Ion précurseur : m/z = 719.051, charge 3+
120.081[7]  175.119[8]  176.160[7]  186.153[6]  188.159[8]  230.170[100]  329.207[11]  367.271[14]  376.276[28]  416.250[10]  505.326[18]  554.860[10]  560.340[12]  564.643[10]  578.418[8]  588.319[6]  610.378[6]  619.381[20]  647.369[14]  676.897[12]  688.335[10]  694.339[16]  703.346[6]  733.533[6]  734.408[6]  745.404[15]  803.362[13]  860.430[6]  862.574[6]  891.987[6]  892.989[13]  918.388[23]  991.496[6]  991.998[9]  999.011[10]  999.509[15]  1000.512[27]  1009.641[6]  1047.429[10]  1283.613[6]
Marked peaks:
m/z 376.276: y1
m/z 733.533: y2
m/z 367.271: y2^2+
m/z 862.574: y3
m/z 1009.641: y4
m/z 505.326: y4^2+
m/z 554.860: y5^2+
m/z 619.381: y6^2+
m/z 676.897: y7^2+
m/z 734.408: y8^2+
m/z 688.335: b3
m/z 803.362: b4
m/z 918.388: b5
m/z 1047.429: b6
m/z 610.378: y6-H2O^2+
m/z 120.081: Imm-F
m/z 230.170: intact tag
Possible identities:
- [TMT6plex]-DK[Succinyl]DDDEVFEK[TMT6plex]K[TMT6plex]	very likely, 90%
Elemental formula: C86[13C]12H154N17[15N]3O33
Calculated mass: 2154.1301 Da
Matched intensity: 56%
Protein: Eukaryotic translation initiation factor 4 gamma 1 (Eif4g1, Q6NZJ6)
Location: 858-868
Species: Mus musculus
Neutral mass: 2154.131 Da

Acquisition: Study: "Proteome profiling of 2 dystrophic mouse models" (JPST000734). The sample is from Mus musculus. Experimental condition: strain: C57BL/6 background; material: tibialis anterior muscle; health: mixed: healthy and Duchenne muscular dystrophy models; time: 80 weeks of age; multiplexed genotypes: wild type, mdx, mdx52 (3 mice each); fraction: IEF fraction 16. The proteins underwent trypsin digestion. For these measurements the instrument was Q Exactive and fragmentation was done by HCD.